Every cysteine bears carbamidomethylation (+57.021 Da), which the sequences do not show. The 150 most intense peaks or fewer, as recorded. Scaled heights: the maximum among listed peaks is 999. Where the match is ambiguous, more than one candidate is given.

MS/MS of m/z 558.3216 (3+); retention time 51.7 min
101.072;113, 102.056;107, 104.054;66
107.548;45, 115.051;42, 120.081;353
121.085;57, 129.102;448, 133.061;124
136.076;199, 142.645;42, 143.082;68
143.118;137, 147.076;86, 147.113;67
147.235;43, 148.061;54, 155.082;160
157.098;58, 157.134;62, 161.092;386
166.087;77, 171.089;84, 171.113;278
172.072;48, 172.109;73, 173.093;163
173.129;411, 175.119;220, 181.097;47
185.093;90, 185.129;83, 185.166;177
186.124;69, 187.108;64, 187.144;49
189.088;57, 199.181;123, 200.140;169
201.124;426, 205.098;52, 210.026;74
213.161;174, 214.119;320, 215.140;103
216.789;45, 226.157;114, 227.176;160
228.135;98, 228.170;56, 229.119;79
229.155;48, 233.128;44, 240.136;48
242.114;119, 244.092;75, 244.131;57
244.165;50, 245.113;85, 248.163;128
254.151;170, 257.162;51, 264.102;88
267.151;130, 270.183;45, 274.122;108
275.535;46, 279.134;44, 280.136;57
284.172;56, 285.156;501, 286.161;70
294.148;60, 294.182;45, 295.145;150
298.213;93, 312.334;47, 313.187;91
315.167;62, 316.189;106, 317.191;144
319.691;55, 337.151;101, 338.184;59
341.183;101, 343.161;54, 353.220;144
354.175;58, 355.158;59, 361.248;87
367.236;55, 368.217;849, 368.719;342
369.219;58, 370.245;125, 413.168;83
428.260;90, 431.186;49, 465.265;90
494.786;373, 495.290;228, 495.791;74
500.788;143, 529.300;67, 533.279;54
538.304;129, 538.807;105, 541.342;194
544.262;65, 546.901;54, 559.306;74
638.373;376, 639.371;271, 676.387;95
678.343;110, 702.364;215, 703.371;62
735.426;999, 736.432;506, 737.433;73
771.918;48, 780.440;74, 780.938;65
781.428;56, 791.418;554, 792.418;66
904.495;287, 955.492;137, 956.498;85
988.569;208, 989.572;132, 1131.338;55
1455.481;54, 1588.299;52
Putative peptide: LGNLSLSPGVPPTHKR - confident, 99%
Calculated mass: 1671.9420 Da | Mass error: +0.6 ppm | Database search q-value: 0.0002 | Protein's organism: Marchantia polymorpha
Annotation:
735.426,y6
368.217,y6(2+)
736.432,y6 M+1
285.156,b3
638.373,y5
494.786,y9(2+)
368.719,y6(2+) M+1
171.113,b2
639.371,y5 M+1
495.290,y9(2+) M+1
175.119,y1
988.569,y9
254.151,int. PGV
143.118,a2
989.572,y9 M+1
538.304,y10(2+)
242.114,int. SPG
538.807,y10(2+) M+1
341.183,int. SPGV
495.791,y9(2+) M+2
780.440,y15(2+)
737.433,y6 M+2
286.161,b3 M+1
529.300,y10-H2O(2+)
780.938,y15(2+) M+1
315.167,int. NLS
369.219,y6(2+) M+2
319.691,y5(2+)
257.162,a3
771.918,y15-NH3(2+)
294.182,int. VPP

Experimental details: Sample source (organism): Marchantia polymorpha. enzyme=trypsin. Instrument and fragmentation method: Q Exactive, HCD.